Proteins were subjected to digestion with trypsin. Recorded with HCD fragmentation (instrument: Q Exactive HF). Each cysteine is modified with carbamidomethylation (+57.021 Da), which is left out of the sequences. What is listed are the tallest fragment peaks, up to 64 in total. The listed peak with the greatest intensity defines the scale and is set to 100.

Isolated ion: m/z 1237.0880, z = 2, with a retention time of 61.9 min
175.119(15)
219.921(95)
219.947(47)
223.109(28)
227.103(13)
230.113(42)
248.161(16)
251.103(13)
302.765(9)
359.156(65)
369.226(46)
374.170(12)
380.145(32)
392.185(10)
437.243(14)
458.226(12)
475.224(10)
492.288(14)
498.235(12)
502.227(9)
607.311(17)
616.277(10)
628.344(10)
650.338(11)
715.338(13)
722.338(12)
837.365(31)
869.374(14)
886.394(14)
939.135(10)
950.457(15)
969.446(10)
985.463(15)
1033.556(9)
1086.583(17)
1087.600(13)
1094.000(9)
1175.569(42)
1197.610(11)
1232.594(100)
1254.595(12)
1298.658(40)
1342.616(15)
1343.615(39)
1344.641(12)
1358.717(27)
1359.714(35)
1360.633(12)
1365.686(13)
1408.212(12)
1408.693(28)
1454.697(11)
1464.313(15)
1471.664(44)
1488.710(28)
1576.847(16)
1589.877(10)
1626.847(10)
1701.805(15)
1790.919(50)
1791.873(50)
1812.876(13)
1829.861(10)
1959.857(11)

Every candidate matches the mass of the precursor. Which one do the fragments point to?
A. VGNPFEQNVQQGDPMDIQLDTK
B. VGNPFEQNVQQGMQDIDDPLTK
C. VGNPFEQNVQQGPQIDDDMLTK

Option C: VGNPFEQNVQQGPQIDDDMLTK. Ion types: b and y; matched: 9 for A, 9 for B and 14 for C.

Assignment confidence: 99%
Ion assignments: y2 = 248.161, int. PFE = 374.170, y4 = 492.288, b5-NH3 = 498.235, int. PFEQ = 502.227, y5 = 607.311, int. PFEQNV = 715.338, y6 = 722.338, y7 = 837.365, b8-NH3 = 869.374, b8 = 886.394, y8 = 950.457, b9 = 985.463, y10 = 1175.569, y11 = 1232.594, y12-H2O = 1342.616, y12-NH3 = 1343.615, y12 = 1360.633, y13-NH3 = 1471.664, y13 = 1488.710, y15 = 1701.805, y16-NH3 = 1812.876, y16 = 1829.861